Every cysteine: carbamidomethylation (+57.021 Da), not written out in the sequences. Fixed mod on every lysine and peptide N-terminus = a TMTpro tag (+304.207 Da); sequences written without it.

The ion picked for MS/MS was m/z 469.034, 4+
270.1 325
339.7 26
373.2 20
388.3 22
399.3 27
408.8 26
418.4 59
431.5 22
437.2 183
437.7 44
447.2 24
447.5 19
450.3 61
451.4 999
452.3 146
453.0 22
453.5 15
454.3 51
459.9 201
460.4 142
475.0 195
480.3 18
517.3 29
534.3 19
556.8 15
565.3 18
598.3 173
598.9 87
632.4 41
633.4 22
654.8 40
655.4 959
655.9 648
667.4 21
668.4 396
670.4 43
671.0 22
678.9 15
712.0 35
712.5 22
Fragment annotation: {"451.4": "y1", "418.4": "b1", "517.3": "b2", "632.4": "b3", "598.3": "b8++", "655.4": "b9++", "712.0": "b10++", "452.3": "y1 iso1", "633.4": "b3 iso1"}
Proposed sequence: LVDLNHAQNIK - 99%
Molecular formula: C71[13C]14H143N19[15N]4O23
Monoisotopic mass: 1872.1078 Da
Share of listed intensity explained: 47%
Bond coverage: 6 of 10
Protein: DNA-directed RNA polymerase subunit beta' (rpoC, A0ABY3WDV2)
Position in protein: 460-470
Order not shown by the fragments: L4-Q8

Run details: The origin of the sample is Streptomyces formicae. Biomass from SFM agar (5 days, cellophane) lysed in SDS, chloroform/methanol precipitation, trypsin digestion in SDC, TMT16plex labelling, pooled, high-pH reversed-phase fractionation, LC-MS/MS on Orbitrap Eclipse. The sample: material: whole-cell biomass; medium: SFM agar; time: 5 days growth. Enzyme used for proteolysis: trypsin. MS2 spectra: CID, acquired on Orbitrap Eclipse. Low-resolution MS/MS; allow 0.5 m/z on fragment masses.